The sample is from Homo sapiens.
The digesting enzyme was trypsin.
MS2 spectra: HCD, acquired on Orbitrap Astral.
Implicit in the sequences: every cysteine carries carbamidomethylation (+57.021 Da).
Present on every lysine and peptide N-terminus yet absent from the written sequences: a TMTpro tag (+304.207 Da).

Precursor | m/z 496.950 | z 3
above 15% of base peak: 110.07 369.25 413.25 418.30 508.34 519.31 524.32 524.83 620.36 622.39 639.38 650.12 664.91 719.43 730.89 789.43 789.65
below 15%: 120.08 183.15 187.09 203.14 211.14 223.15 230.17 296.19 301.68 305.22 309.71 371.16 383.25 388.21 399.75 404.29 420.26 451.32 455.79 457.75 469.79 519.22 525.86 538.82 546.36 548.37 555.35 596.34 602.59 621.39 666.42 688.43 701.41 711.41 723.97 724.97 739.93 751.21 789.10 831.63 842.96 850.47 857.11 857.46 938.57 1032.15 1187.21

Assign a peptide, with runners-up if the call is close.
VDTVMMGK (99%)

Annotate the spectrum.
451.32  y1 +K
508.34  y2 +G
639.38  y3 +M
404.29  b1 +V
519.31  b2 +D
620.36  b3 +T
719.43  b4 +V
850.47  b5 +M
701.41  b4-H2O
305.22  whole tag

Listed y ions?
y1, y2 and y3.

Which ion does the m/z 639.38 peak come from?
It is y3 at m/z 639.38: the last 3 residues (MGK), charge 1+.

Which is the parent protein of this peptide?
Nesprin-1 (SYNE1, Q8NF91), residues 3738 to 3745.